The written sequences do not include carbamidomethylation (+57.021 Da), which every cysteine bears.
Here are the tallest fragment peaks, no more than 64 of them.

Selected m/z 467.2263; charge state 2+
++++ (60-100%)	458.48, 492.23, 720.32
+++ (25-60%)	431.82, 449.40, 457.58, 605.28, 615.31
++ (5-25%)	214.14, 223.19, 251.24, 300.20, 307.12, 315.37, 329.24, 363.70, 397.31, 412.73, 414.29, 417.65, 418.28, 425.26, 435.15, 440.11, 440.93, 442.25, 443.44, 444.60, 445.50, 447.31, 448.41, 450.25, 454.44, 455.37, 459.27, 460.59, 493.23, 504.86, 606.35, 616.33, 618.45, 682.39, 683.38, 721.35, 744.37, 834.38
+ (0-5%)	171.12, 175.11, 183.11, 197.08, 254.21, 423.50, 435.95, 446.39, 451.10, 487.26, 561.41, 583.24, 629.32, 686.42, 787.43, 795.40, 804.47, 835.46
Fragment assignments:
- 307.12: y2
- 435.15: y3
- 492.23: y4
- 605.28: y5
- 720.32: y6
- 834.38: y7
- 417.65: y7++
- 214.14: b2
- 329.24: b3
- 442.25: b4
- 787.43: b7
- 197.08: b2-NH3
- 425.26: b4-NH3
- 414.29: a4
- 458.48: precursor-H2O++
- 443.44: b4 isotope
- 493.23: y4 isotope
- 606.35: y5 isotope
- 721.35: y6 isotope
- 835.46: y7 isotope
Ranked matches:
- VNDIGQCK | 99%
Modified residues: only the fixed ones
Elemental formula: C37H64N12O14S
Intensity explained: 48%
Backbone bonds with an ion: 7 of 7
Measured neutral mass: 932.438 Da

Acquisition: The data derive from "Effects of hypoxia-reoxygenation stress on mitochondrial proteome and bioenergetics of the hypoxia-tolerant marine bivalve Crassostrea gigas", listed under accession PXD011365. Taxonomy: Magallana gigas. Recorded for this sample: material: gill mitochondria; extract: phosphoprotein-enriched mitochondrial proteins. Digestion enzyme: trypsin. Fragments were measured at unit resolution, so match them within 0.5 m/z.